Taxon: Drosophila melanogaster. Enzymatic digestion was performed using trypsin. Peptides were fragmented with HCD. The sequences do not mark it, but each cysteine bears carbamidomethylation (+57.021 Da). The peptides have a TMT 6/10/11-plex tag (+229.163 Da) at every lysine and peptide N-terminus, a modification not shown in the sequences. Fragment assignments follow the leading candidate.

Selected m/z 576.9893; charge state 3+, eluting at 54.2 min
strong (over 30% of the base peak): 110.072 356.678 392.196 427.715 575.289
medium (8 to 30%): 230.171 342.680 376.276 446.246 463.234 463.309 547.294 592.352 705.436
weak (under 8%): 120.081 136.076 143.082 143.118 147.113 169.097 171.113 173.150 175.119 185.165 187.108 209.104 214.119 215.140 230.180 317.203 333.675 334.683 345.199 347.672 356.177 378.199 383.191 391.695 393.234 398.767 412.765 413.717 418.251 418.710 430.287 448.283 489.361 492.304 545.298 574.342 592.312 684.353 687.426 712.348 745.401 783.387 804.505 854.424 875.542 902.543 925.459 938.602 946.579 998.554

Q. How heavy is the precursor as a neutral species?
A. 1727.946 Da, the result of (m/z minus 1.00728) times 3.

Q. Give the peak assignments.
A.
y1	376.28
y2	463.31
y3	592.35
y4	705.44
y5	804.51
y6	875.54
y7	946.58
b1	317.20
b2	446.25
b3	575.29
b4	712.35
b4^2+	356.68
b5	783.39
b5^2+	392.20
b6	854.42
b6^2+	427.72
b7	925.46
b7^2+	463.23
y3-H2O	574.34
y4-H2O	687.43
b4-H2O^2+	347.67
b5-H2O^2+	383.19
b6-H2O^2+	418.71
a2	418.25
a3	547.29
a4	684.35
int AA	143.08
int AV-CO	143.12
int AV	171.11
int HA	209.10
int AAA	214.12
imm(H)	110.07
tag ion	230.17

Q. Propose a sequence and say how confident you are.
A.
  SEEHAAAVLESK, very high

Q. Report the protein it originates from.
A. LD45254p (anon-WO0118547.398, Q9V9U3), residues 276 to 287 (not unique: other genes encoding it, 4).

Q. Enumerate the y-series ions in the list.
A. y1, y2, y3, y4, y5, y6 and y7.

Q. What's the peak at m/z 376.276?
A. m/z 376.276 is due to y1, that is, the last residue (K), charge 1+.

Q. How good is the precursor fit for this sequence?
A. Calculated m/z 576.9893 implies an error of +0.1 ppm.